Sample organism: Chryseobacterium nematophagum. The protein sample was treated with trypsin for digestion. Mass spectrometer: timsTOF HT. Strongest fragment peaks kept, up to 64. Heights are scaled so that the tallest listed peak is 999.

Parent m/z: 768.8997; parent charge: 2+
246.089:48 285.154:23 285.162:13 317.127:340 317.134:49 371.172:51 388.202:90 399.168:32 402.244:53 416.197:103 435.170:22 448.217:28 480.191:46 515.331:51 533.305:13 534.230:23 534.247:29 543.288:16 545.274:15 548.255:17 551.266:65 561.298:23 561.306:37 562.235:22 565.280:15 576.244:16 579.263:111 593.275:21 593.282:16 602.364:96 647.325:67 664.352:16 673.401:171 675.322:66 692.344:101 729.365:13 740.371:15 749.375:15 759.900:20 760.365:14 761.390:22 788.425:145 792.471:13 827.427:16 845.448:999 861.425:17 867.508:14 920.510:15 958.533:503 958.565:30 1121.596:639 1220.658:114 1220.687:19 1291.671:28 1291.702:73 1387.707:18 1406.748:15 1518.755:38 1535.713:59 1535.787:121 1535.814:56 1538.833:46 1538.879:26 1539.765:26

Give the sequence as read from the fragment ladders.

Precursor m/z = 768.8997, charge = 2+, neutral mass = 1535.785 Da.

y ions read from the C-terminal end; the starting point is water plus a proton (19.018):
y? 402.244: +383.226 = residues not identified by this step
y? 515.331: +113.087 = L/I
y? 602.364: +87.033 = S
y? 673.401: +71.037 = A
y? 788.425: +115.024 = D
y? 845.448: +57.023 = G
y? 958.533: +113.085 = L/I
y? 1121.596: +163.063 = Y
y? 1220.658: +99.062 = V
y? 1291.702: +71.044 = A
Mass difference, last y ion to MH+: 245.09 = possibly M + N

b series, reading in from the N-terminus, initial value a proton (1.007):
b2 246.089: +245.082 = possibly M + N
b3 317.127: +71.038 = A
b4 416.197: +99.070 = V
b5 579.263: +163.066 = Y
b6 692.344: +113.081 = L/I
b7 749.375: +57.031 = G

These singly charged ions give only part of the sequence: <gap 245.082>AVYLGDASL<gap 383.226>. Any L could be I.

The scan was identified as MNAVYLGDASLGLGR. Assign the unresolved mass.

MN accounts for the 245.082 gap (calc. 245.083).
GLGR accounts for the 383.226 gap (calc. 383.228).
Its calculated mass is 1535.777 Da, and the precursor gives 1535.785.

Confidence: 99%
Ions assigned: 246.089 -> b2, 285.154 -> NAV internal, 317.127 -> b3, 388.202 -> a4, 399.168 -> b4-NH3, 402.244 -> y4, 416.197 -> b4, 448.217 -> NAVY internal, 515.331 -> y5, 551.266 -> a5, 561.298 -> y11++, 562.235 -> b5-NH3, 579.263 -> b5, 602.364 -> y6, 664.352 -> a6, 673.401 -> y7, 675.322 -> b6-NH3, 692.344 -> b6, 749.375 -> b7, 759.900 -> precursor-H2O++, 788.425 -> y8, 827.427 -> y9-H2O, 845.448 -> y9, 958.533 -> y10, 1121.596 -> y11, 1220.658 -> y12, 1291.702 -> y13